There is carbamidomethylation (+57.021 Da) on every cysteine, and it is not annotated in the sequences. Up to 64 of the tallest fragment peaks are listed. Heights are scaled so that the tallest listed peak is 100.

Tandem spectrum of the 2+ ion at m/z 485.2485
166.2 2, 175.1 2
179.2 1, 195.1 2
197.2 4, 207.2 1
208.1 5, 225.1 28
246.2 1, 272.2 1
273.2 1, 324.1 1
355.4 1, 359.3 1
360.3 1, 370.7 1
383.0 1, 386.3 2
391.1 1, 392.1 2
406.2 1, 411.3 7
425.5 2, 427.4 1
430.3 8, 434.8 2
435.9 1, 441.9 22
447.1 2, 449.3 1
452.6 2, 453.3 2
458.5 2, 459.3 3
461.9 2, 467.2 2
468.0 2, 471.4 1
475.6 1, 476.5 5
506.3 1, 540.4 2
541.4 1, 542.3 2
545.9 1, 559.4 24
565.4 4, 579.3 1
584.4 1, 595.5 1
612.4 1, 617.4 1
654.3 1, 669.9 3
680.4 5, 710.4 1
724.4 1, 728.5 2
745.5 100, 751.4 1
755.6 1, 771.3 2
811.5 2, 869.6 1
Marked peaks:
175.1: y1
430.3: y4
559.4: y5
745.5: y6
441.9: y7^2
225.1: b2
411.3: b3
540.4: b4
728.5: y6-NH3
208.1: b2-NH3
197.2: a2
476.5: precursor-H2O^2
Interpretation: SHWEALAR
Reliability: firm
Other possibilities: none in contention
Modifications: none
Calculated monoisotopic mass: 968.4828 Da
Mass error: -0.4 ppm
Cleavages seen: 5 of 7
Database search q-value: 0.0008

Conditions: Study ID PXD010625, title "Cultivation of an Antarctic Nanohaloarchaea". The peptides result from digestion with trypsin. Instrument = Orbitrap Fusion Lumos. Fragment tolerance: 0.5 m/z.